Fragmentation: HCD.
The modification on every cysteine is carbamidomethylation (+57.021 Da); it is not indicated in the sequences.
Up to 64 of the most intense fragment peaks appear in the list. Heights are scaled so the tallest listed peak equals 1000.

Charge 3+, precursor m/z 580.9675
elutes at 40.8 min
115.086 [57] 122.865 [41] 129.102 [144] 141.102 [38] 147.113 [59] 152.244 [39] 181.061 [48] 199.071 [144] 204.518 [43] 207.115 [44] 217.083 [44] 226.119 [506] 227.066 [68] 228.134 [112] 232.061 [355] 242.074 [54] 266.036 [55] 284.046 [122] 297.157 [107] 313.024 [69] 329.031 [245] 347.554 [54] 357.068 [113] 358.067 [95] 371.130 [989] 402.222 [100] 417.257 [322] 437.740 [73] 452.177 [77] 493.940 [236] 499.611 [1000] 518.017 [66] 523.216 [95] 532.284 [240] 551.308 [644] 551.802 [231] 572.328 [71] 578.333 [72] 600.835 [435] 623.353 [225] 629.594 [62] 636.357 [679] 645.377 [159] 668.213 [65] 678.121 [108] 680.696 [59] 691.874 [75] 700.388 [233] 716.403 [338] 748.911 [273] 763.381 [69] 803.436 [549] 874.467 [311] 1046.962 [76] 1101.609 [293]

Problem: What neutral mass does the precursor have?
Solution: (m/z − 1.00728) × 3 = 1739.881 Da.

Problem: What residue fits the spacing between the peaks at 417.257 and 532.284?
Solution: Gap 115.027: aspartate (D), residue mass 115.027.

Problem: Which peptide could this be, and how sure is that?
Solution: EDPQAVGGLASALDNRK
Est. probability: 99%
Lower-ranked matches: none in contention

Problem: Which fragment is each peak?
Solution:
| m/z | ion |
|---|---|
| 499.611 | y(15)^3+ |
| 636.357 | y(13)^2+ |
| 551.308 | y(11)^2+ |
| 803.436 | y(7) |
| 226.119 | int PQ |
| 600.835 | y(12)^2+ |
| 716.403 | y(6) |
| 417.257 | y(3) |
| 874.467 | y(8) |
| 1101.609 | y(11) |
| 748.911 | y(15)^2+ |
| 532.284 | y(4) |
| 700.388 | y(14)^2+ |
| 645.377 | y(5) |
| 129.102 | y(1)-18 |
| 228.134 | int AVG |
| 297.157 | int PQA |
| 402.222 | y(7)^2+ |
| 523.216 | b(5)-18 |
| 452.177 | b(4)-18 |
| 691.874 | y(14)-17^2+ |
| 437.740 | y(8)^2+ |
| 227.066 | b(2)-18 |
| 147.113 | y(1) |
| 217.083 | a(2) |